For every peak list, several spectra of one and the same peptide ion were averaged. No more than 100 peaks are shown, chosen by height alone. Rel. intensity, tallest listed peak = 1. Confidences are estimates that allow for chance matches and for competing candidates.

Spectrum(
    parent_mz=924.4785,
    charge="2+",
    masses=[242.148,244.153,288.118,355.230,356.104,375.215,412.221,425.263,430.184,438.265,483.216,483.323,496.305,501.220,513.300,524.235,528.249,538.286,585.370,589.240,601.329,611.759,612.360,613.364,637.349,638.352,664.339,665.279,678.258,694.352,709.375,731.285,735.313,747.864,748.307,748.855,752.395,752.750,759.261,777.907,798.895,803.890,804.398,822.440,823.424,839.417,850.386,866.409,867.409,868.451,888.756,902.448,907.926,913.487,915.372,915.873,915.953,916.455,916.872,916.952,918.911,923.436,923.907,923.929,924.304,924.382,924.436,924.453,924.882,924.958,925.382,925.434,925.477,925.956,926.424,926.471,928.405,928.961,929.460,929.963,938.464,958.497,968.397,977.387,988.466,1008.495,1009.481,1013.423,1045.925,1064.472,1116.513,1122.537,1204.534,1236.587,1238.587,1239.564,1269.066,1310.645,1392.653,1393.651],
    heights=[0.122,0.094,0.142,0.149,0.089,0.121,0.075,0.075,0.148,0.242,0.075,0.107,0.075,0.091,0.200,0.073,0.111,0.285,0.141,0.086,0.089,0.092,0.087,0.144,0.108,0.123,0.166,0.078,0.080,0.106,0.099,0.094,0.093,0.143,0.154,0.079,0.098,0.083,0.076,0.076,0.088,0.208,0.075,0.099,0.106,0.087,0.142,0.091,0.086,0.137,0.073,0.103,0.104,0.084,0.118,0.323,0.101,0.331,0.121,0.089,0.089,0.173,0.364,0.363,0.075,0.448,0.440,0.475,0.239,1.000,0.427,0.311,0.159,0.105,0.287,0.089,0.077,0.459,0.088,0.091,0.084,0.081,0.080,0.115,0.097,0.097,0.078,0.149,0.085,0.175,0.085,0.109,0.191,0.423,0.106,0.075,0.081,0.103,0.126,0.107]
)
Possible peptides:
1. VAALTGVNNADNAVYDIK - 0.99
Formula: C80H130N22O28; Backbone bonds with an ion: 12 of 17
Peaks accounted for: 242.148 -> b3, 355.230 -> b4, 375.215 -> y3, 438.265 -> b5-18, 513.300 -> b6, 538.286 -> y4, 612.360 -> b7, 637.349 -> y5, 709.375 -> b8-17, 803.890 -> y15^2+, 804.398 -> y15^2+ M+1, 822.440 -> y7, 823.424 -> b9-17, 839.417 -> y16^2+, 866.409 -> y17-17^2+, 915.953 -> precursor-17^2+, 1008.495 -> y9, 1009.481 -> b11-17, 1122.537 -> y10, 1236.587 -> y11, 1310.645 -> b14, 1392.653 -> y13, 1393.651 -> y13 M+1

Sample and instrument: The sample was sourced from Zea mays. Acquired with CID fragmentation.